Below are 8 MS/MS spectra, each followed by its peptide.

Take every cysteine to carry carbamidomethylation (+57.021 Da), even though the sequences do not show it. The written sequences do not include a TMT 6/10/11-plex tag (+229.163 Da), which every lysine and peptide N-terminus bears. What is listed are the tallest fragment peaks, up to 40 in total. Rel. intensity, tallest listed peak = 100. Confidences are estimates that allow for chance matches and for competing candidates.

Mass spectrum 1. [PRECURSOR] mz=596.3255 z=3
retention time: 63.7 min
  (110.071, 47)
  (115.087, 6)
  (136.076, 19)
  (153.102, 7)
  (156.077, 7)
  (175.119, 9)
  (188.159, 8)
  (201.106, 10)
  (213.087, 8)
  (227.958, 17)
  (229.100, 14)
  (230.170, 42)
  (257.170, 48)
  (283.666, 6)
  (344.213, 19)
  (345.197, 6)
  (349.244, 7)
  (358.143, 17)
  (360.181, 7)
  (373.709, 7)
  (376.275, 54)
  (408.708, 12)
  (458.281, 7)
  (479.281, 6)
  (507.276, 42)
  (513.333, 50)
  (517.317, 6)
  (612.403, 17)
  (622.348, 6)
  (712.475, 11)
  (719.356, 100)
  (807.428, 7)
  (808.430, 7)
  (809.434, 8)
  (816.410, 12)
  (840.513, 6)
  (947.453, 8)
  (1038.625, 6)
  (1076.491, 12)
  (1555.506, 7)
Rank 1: NYPDPMEVVHK [99%]
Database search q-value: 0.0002
Observed mass: 1785.955 Da
Annotation:
  (110.071, 47) Imm-H
  (115.087, 6) ?
  (136.076, 19) Imm-Y
  (153.102, 7) ?
  (156.077, 7) ?
  (175.119, 9) ?
  (188.159, 8) ?
  (201.106, 10) int(PM-CO)
  (213.087, 8) int(PD)
  (227.958, 17) ?
  (229.100, 14) int(PM)
  (230.170, 42) intact tag
  (257.170, 48) y2(2+)
  (283.666, 6) ?
  (344.213, 19) b1
  (345.197, 6) ?
  (349.244, 7) ?
  (358.143, 17) int(PME)
  (360.181, 7) ?
  (373.709, 7) ?
  (376.275, 54) y1
  (408.708, 12) ?
  (458.281, 7) ?
  (479.281, 6) a2
  (507.276, 42) b2
  (513.333, 50) y2
  (517.317, 6) ?
  (612.403, 17) y3
  (622.348, 6) ?
  (712.475, 11) ?
  (719.356, 100) b4
  (807.428, 7) ?
  (808.430, 7) ?
  (809.434, 8) ?
  (816.410, 12) b5
  (840.513, 6) y5
  (947.453, 8) b6
  (1038.625, 6) ?
  (1076.491, 12) b7
  (1555.506, 7) ?

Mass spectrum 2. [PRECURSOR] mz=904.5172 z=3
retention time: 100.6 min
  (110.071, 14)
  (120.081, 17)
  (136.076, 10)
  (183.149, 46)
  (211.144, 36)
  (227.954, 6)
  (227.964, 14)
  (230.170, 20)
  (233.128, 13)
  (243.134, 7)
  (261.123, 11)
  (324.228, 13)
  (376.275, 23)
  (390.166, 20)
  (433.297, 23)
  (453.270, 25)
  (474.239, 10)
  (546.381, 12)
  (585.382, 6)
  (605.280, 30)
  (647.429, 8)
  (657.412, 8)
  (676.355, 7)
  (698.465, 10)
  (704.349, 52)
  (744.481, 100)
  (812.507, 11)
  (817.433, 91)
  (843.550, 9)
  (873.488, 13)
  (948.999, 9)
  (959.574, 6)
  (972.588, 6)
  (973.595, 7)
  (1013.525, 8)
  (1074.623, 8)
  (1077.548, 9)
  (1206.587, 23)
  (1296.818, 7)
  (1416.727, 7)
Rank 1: DEMVLPYEPIPIIEVPTLGK [99%]
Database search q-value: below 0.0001
Observed mass: 2710.530 Da
Annotation:
  (110.071, 14) ?
  (120.081, 17) ?
  (136.076, 10) Imm-Y
  (183.149, 46) int(LP-CO)
  (211.144, 36) int(LP)
  (227.954, 6) ?
  (227.964, 14) ?
  (230.170, 20) intact tag
  (233.128, 13) int(PY-CO)
  (243.134, 7) int(IE)
  (261.123, 11) int(PY)
  (324.228, 13) int(IPI)
  (376.275, 23) y1
  (390.166, 20) int(PYE)
  (433.297, 23) y2
  (453.270, 25) int(PIIE)
  (474.239, 10) b2
  (546.381, 12) y3
  (585.382, 6) ?
  (605.280, 30) b3
  (647.429, 8) y4
  (657.412, 8) ?
  (676.355, 7) a4
  (698.465, 10) ?
  (704.349, 52) b4
  (744.481, 100) y5
  (812.507, 11) ?
  (817.433, 91) b5
  (843.550, 9) y6
  (873.488, 13) ?
  (948.999, 9) ?
  (959.574, 6) ?
  (972.588, 6) y7
  (973.595, 7) y7 13C
  (1013.525, 8) ?
  (1074.623, 8) ?
  (1077.548, 9) b7
  (1206.587, 23) b8
  (1296.818, 7) ?
  (1416.727, 7) b10

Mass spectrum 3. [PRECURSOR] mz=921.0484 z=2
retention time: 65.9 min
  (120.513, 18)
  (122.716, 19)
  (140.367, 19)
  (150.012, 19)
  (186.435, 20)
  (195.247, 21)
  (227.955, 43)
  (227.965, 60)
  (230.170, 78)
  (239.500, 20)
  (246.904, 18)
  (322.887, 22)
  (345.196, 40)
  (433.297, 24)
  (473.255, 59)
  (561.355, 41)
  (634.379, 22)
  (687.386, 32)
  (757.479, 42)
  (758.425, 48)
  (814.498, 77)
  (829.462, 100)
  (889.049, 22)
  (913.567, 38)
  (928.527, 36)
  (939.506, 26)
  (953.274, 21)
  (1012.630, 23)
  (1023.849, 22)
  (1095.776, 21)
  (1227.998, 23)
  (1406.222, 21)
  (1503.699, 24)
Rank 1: DQTLAAVVGPVGAGK [99%]
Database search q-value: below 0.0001
Observed mass: 1840.082 Da
Annotation:
  (120.513, 18) ?
  (122.716, 19) ?
  (140.367, 19) ?
  (150.012, 19) ?
  (186.435, 20) ?
  (195.247, 21) ?
  (227.955, 43) ?
  (227.965, 60) ?
  (230.170, 78) intact tag
  (239.500, 20) ?
  (246.904, 18) ?
  (322.887, 22) ?
  (345.196, 40) b1
  (433.297, 24) y2
  (473.255, 59) b2
  (561.355, 41) y4
  (634.379, 22) ?
  (687.386, 32) b4
  (757.479, 42) y6
  (758.425, 48) b5
  (814.498, 77) y7
  (829.462, 100) b6
  (889.049, 22) ?
  (913.567, 38) y8
  (928.527, 36) b7
  (939.506, 26) ?
  (953.274, 21) ?
  (1012.630, 23) y9
  (1023.849, 22) ?
  (1095.776, 21) ?
  (1227.998, 23) ?
  (1406.222, 21) ?
  (1503.699, 24) ?

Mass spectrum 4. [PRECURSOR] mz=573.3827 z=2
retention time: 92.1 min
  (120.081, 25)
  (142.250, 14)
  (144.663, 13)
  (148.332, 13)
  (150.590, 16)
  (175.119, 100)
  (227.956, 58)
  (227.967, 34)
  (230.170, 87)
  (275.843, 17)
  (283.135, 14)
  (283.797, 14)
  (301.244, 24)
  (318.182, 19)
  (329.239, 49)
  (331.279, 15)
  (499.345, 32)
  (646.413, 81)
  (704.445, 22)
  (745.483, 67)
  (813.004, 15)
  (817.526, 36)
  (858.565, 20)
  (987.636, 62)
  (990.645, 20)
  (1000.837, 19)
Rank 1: VLGFVLLR [99%]
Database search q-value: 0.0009
Observed mass: 1144.751 Da
Annotation:
  (120.081, 25) Imm-F
  (142.250, 14) ?
  (144.663, 13) ?
  (148.332, 13) ?
  (150.590, 16) ?
  (175.119, 100) y1
  (227.956, 58) ?
  (227.967, 34) ?
  (230.170, 87) intact tag
  (275.843, 17) ?
  (283.135, 14) ?
  (283.797, 14) ?
  (301.244, 24) a1
  (318.182, 19) int(LGF)
  (329.239, 49) b1
  (331.279, 15) ?
  (499.345, 32) b3
  (646.413, 81) b4
  (704.445, 22) y6
  (745.483, 67) b5
  (813.004, 15) ?
  (817.526, 36) y7
  (858.565, 20) b6
  (987.636, 62) ?
  (990.645, 20) ?
  (1000.837, 19) ?

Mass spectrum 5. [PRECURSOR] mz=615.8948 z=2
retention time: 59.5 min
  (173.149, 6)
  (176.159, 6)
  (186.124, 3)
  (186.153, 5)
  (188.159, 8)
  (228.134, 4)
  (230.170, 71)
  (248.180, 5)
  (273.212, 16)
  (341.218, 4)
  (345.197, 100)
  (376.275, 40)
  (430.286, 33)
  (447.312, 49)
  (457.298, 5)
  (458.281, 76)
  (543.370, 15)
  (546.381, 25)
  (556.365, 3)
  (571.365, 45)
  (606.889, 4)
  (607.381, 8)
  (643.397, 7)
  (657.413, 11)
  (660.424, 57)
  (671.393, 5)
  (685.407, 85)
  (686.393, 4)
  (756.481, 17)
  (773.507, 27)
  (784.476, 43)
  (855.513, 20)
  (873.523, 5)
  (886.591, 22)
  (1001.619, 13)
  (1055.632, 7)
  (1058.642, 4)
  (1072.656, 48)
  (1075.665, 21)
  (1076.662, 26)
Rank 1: DLINVAK [99%]
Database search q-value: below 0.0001
Observed mass: 1229.775 Da
Annotation:
  (173.149, 6) ?
  (176.159, 6) ?
  (186.124, 3) ?
  (186.153, 5) ?
  (188.159, 8) ?
  (228.134, 4) int(IN)
  (230.170, 71) intact tag
  (248.180, 5) ?
  (273.212, 16) ?
  (341.218, 4) int(LIN)
  (345.197, 100) b1
  (376.275, 40) y1
  (430.286, 33) a2
  (447.312, 49) y2
  (457.298, 5) ?
  (458.281, 76) b2
  (543.370, 15) a3
  (546.381, 25) y3
  (556.365, 3) ?
  (571.365, 45) b3
  (606.889, 4) precursor-H2O(2+)
  (607.381, 8) precursor-NH3(2+)
  (643.397, 7) y4-NH3
  (657.413, 11) a4
  (660.424, 57) y4
  (671.393, 5) ?
  (685.407, 85) b4
  (686.393, 4) ?
  (756.481, 17) y5-NH3
  (773.507, 27) y5
  (784.476, 43) b5
  (855.513, 20) b6
  (873.523, 5) ?
  (886.591, 22) y6
  (1001.619, 13) ?
  (1055.632, 7) ?
  (1058.642, 4) ?
  (1072.656, 48) ?
  (1075.665, 21) ?
  (1076.662, 26) ?

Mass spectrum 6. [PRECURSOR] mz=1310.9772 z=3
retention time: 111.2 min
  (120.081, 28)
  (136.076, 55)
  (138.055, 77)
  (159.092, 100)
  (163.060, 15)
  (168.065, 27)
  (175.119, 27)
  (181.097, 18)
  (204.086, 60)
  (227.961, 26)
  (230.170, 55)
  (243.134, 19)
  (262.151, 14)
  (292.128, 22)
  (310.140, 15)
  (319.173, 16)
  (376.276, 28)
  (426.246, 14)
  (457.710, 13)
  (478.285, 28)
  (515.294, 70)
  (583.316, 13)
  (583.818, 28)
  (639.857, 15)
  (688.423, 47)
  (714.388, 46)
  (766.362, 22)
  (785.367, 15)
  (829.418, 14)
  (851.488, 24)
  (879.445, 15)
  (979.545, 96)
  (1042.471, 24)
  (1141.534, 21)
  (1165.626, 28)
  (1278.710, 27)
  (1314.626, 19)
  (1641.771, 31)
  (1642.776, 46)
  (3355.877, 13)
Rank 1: FTPIYQWLYFDALECLPTEGVEEADAQPVGSR [90%]
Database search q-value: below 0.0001
Observed mass: 3929.910 Da
Annotation:
  (120.081, 28) Imm-F
  (136.076, 55) Imm-Y
  (138.055, 77) ?
  (159.092, 100) Imm-W
  (163.060, 15) ?
  (168.065, 27) ?
  (175.119, 27) y1
  (181.097, 18) ?
  (204.086, 60) ?
  (227.961, 26) ?
  (230.170, 55) intact tag
  (243.134, 19) int(LE)
  (262.151, 14) y2
  (292.128, 22) int(YQ)
  (310.140, 15) ?
  (319.173, 16) y3
  (376.276, 28) ?
  (426.246, 14) ?
  (457.710, 13) ?
  (478.285, 28) b2
  (515.294, 70) y5
  (583.316, 13) ?
  (583.818, 28) ?
  (639.857, 15) ?
  (688.423, 47) b4
  (714.388, 46) y7
  (766.362, 22) ?
  (785.367, 15) ?
  (829.418, 14) y8
  (851.488, 24) b5
  (879.445, 15) ?
  (979.545, 96) b6
  (1042.471, 24) ?
  (1141.534, 21) ?
  (1165.626, 28) b7
  (1278.710, 27) b8
  (1314.626, 19) y13
  (1641.771, 31) y16
  (1642.776, 46) y16 13C
  (3355.877, 13) ?

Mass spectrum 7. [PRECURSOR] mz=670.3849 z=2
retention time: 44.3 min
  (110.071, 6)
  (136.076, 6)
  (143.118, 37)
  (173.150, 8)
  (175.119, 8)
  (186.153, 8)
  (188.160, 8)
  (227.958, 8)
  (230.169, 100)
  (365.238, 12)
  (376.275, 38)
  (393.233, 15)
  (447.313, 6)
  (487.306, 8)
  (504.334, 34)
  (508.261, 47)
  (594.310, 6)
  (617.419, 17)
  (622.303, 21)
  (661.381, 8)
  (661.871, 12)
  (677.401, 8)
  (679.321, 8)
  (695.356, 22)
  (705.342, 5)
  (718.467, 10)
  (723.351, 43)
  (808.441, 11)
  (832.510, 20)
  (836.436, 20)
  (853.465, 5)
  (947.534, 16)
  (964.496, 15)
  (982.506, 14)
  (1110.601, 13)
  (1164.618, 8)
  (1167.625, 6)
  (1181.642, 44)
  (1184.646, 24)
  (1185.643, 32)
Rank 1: YDNTIQK [99%]
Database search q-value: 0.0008
Observed mass: 1338.755 Da
Annotation:
  (110.071, 6) ?
  (136.076, 6) Imm-Y
  (143.118, 37) ?
  (173.150, 8) ?
  (175.119, 8) ?
  (186.153, 8) ?
  (188.160, 8) ?
  (227.958, 8) ?
  (230.169, 100) intact tag
  (365.238, 12) a1
  (376.275, 38) y1
  (393.233, 15) b1
  (447.313, 6) ?
  (487.306, 8) y2-NH3
  (504.334, 34) y2
  (508.261, 47) b2
  (594.310, 6) a3
  (617.419, 17) y3
  (622.303, 21) b3
  (661.381, 8) precursor-H2O(2+)
  (661.871, 12) precursor-NH3(2+)
  (677.401, 8) ?
  (679.321, 8) ?
  (695.356, 22) a4
  (705.342, 5) b4-H2O
  (718.467, 10) y4
  (723.351, 43) b4
  (808.441, 11) a5
  (832.510, 20) y5
  (836.436, 20) b5
  (853.465, 5) ?
  (947.534, 16) y6
  (964.496, 15) b6
  (982.506, 14) ?
  (1110.601, 13) ?
  (1164.618, 8) ?
  (1167.625, 6) ?
  (1181.642, 44) ?
  (1184.646, 24) ?
  (1185.643, 32) ?

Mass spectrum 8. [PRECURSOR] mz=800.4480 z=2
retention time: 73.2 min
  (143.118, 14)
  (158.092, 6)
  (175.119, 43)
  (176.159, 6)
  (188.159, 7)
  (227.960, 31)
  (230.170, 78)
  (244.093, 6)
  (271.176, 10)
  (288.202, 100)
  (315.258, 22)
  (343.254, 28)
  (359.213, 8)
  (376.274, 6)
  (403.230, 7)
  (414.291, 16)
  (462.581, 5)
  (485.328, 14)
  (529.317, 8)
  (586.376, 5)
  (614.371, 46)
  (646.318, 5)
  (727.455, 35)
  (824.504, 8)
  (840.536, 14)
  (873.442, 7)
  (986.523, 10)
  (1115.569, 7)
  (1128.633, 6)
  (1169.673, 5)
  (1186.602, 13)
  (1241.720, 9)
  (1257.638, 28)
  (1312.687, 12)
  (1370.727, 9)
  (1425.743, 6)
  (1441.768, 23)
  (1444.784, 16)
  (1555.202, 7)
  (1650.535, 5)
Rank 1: IAAEILNNEDLR [99%]
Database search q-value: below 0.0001
Observed mass: 1598.881 Da
Annotation:
  (143.118, 14) ?
  (158.092, 6) y1-NH3
  (175.119, 43) y1
  (176.159, 6) ?
  (188.159, 7) ?
  (227.960, 31) ?
  (230.170, 78) intact tag
  (244.093, 6) int(NE)
  (271.176, 10) y2-NH3
  (288.202, 100) y2
  (315.258, 22) a1
  (343.254, 28) b1
  (359.213, 8) ?
  (376.274, 6) ?
  (403.230, 7) y3
  (414.291, 16) b2
  (462.581, 5) ?
  (485.328, 14) b3
  (529.317, 8) ?
  (586.376, 5) a4
  (614.371, 46) b4
  (646.318, 5) y5
  (727.455, 35) b5
  (824.504, 8) ?
  (840.536, 14) b6
  (873.442, 7) y7
  (986.523, 10) y8
  (1115.569, 7) y9
  (1128.633, 6) ?
  (1169.673, 5) ?
  (1186.602, 13) y10
  (1241.720, 9) ?
  (1257.638, 28) y11
  (1312.687, 12) b10
  (1370.727, 9) ?
  (1425.743, 6) ?
  (1441.768, 23) ?
  (1444.784, 16) ?
  (1555.202, 7) ?
  (1650.535, 5) ?

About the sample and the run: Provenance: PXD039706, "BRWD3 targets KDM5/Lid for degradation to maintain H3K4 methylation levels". The specimen is from Drosophila melanogaster. The proteins underwent trypsin digestion. Spectra were recorded on Orbitrap Fusion using HCD fragmentation.